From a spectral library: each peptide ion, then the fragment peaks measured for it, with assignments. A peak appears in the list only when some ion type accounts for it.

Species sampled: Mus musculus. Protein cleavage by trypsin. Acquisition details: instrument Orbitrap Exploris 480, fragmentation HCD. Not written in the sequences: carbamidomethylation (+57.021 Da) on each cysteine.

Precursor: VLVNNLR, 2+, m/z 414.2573
- (112.087, 27) immonium R-NH3
- (158.093, 10) y(1)-NH3
- (175.119, 75) y(1)
- (185.165, 100) a(2)
- (213.160, 39) b(2)
- (402.245, 6) y(3)
- (499.260, 7) y(4)-NH3
- (516.289, 41) y(4)
- (615.357, 98) y(5)
- (728.442, 26) y(6)
Confidence: 98%

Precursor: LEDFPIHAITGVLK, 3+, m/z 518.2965
- (110.071, 5) immonium H
- (120.081, 100) immonium F
- (129.102, 8) y(1)-H2O
- (130.086, 12) y(1)-NH3
- (147.113, 23) y(1)
- (215.139, 7) a(2)
- (225.123, 2) b(2)-H2O
- (243.133, 2) b(2)
- (260.197, 3) y(2)
- (358.161, 1) b(3)
- (360.158, 1) internal DFP
- (419.761, 5) y(8)++
- (476.299, 1) y(9)++
- (524.831, 4) y(10)++
- (598.362, 2) y(11)++
- (647.346, 2) b(12)++
- (701.462, 3) y(7)
- (838.518, 5) y(8)
- (951.599, 1) y(9)
- (1048.651, 2) y(10)
Confidence: 99%

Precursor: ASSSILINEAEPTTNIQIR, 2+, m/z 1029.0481
- (159.076, 3) b(2)
- (173.128, 2) internal SI-CO
- (175.119, 10) y(1)
- (199.180, 3) internal IL-CO
- (201.123, 2) internal SI
- (226.081, 2) internal NE-H2O
- (227.175, 4) internal IL
- (228.097, 3) b(3)-H2O
- (228.134, 2) internal IN
- (244.092, 6) internal NE
- (270.144, 5) internal SSI-H2O
- (288.155, 3) internal SSI
- (288.202, 4) y(2)
- (296.196, 4) internal SIL-H2O
- (314.207, 4) internal SIL
- (315.129, 21) b(4)-H2O
- (333.140, 5) b(4)
- (339.167, 2) internal INE-H2O
- (357.177, 8) internal INE
- (375.188, 3) internal SSSI
- (401.237, 3) internal SSIL
- (416.261, 9) y(3)
- (418.229, 10) a(5)
- (428.213, 24) b(5)-H2O
- (444.171, 2) internal NEAE
- (446.224, 14) b(5)
- (470.260, 7) internal LINE
- (527.283, 2) y(9)-H2O++
- (529.346, 4) y(4)
- (531.313, 5) a(6)
- (541.297, 16) b(6)-H2O
- (559.308, 13) b(6)
- (643.392, 5) y(5)
- (654.387, 3) b(7)-H2O
- (672.397, 3) b(7)
- (744.437, 5) y(6)
- (768.423, 2) b(8)-H2O
- (845.483, 2) y(7)
- (915.475, 3) b(9)
- (924.527, 2) y(8)-H2O
- (925.513, 5) y(8)-NH3
- (942.535, 100) y(8)
- (1053.570, 3) y(9)-H2O
- (1071.578, 27) y(9)
- (1142.615, 39) y(10)
- (1253.649, 3) y(11)-H2O
- (1271.657, 19) y(11)
- (1367.701, 2) y(12)-H2O
- (1368.680, 8) y(12)-NH3
- (1385.703, 62) y(12)
- (1481.764, 3) y(13)-NH3
- (1498.784, 26) y(13)
- (1594.841, 2) y(14)-NH3
- (1611.873, 15) y(14)
Confidence: 99%